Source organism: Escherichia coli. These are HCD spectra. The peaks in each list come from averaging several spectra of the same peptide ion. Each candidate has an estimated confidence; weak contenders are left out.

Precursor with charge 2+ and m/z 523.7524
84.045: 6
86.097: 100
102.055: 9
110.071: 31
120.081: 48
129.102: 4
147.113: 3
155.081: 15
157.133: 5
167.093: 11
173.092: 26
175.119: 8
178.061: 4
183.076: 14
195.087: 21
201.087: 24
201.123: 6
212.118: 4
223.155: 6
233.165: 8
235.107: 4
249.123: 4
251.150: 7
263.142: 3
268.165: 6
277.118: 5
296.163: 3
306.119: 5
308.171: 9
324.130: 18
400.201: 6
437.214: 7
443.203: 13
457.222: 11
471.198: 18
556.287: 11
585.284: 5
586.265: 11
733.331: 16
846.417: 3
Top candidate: EAIFEGHIM - confident, 99%
Mods: none
Chemical formula: C47H71N11O14S
Protein: Phosphoenolpyruvate-protein phosphotransferase (ptsI, P08839)
Residues: 70-78
Order taken from the database: E1-A2, I8-M9
Peak labels:
immonium E-H2O 84.045
immonium L/I 86.097
a(1) 102.055
immonium H 110.071
immonium F 120.081
internal GH-CO 167.093
a(2) 173.092
b(2)-H2O 183.076
internal GH 195.087
b(2) 201.087
internal HI-CO 223.155
internal FE-CO 249.123
internal HI 251.150
y(2) 263.142
internal FE 277.118
b(3)-H2O 296.163
internal EGH-H2O 306.119
internal GHI 308.171
internal EGH 324.130
y(3) 400.201
internal EGHI 437.214
y(4) 457.222
internal FEGH 471.198
y(5) 586.265
y(6) 733.331
y(7) 846.417